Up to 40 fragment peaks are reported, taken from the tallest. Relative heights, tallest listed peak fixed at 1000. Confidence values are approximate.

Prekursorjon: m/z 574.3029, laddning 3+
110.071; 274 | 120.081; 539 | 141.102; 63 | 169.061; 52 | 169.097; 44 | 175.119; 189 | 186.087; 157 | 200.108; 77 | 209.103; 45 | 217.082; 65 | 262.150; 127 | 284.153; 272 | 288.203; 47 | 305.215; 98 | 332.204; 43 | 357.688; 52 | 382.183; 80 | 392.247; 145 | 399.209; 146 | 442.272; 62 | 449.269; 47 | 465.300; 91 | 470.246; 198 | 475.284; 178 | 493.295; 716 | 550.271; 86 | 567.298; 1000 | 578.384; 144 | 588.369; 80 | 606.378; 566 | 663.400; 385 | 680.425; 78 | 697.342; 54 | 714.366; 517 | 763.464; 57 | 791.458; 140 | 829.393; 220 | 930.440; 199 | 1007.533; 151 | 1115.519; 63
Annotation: 110.07: H immonium; 120.08: F immonium; 141.10: PA-CO internal; 169.10: PA internal; 175.12: y1; 186.09: GQ internal; 200.11: y3²⁺; 209.10: AH internal; 217.08: TD internal; 262.15: y2; 284.15: y5²⁺; 305.22: tag ion; 357.69: y6²⁺; 382.18: y3-NH3; 392.25: b1; 399.21: y3; 465.30: a2; 470.25: y4; 475.28: b2-H2O; 493.30: b2; 550.27: y5-NH3; 567.30: y5; 578.38: a3; 588.37: b3-H2O; 606.38: b3; 663.40: b4; 697.34: y6-NH3; 714.37: y6; 763.46: a5; 791.46: b5; 829.39: y7; 930.44: y8; 1007.53: b7; 1115.52: y10
Peptide: (tmtpro)-STLGQTDFPAHSR
ID confidence: 99%
Elemental formula: C68[13C]7H118N20[15N]2O24
Theoretical neutral mass: 1719.8865 Da
Precursor error: +0.2 ppm
Cleavages seen: 12 of 12
From protein: Chromodomain-helicase-DNA-binding protein 2 (CHD2, O14647)
Protein positions: 391-403
Taxon: Homo sapiens
Observed mass: 1719.887 Da

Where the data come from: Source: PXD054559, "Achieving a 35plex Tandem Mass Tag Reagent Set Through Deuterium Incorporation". The specimen is from Homo sapiens. Experimental condition: material: cells. Proteins were digested with trypsin. MS/MS fragmentation: HCD.